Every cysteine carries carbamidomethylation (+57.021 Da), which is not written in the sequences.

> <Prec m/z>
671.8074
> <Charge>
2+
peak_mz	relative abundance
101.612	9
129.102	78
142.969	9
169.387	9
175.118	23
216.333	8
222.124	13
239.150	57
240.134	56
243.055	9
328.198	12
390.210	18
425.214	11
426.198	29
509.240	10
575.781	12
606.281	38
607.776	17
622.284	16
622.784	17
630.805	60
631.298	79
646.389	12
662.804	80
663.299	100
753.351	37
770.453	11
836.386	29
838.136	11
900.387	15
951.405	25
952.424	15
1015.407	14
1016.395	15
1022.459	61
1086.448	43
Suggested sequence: QKADM(+15.99)FSESQR (confidence 99%)
Mods: oxidation on M5 | Chemical formula: C54H87N17O21S | Theoretical neutral mass: 1341.5983 Da | Explained intensity: 67% | Backbone bonds with an ion: 8 of 10 | Residues the ladder does not order: S7-E8, S9-Q10
Peak assignments: y1 at 175.118, b2-H2O at 239.150, b2-NH3 at 240.134, b3 at 328.198, y3 at 390.210, b4-H2O at 425.214, b4-NH3 at 426.198, y10-CH4SO++ at 575.781, y5 at 606.281, y10++ at 607.776, precursor-H2O++ at 662.804, precursor-NH3++ at 663.299, y6 at 753.351, y7-CH4SO at 836.386, y7 at 900.387, y8-CH4SO at 951.405, y8-CH4SO M+1 at 952.424, y8 at 1015.407, y8 M+1 at 1016.395, y9-CH4SO at 1022.459, y9 at 1086.448

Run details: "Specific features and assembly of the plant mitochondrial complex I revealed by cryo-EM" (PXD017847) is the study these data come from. The biological material was derived from Brassica oleracea var. botrytis. The data come from Q Exactive.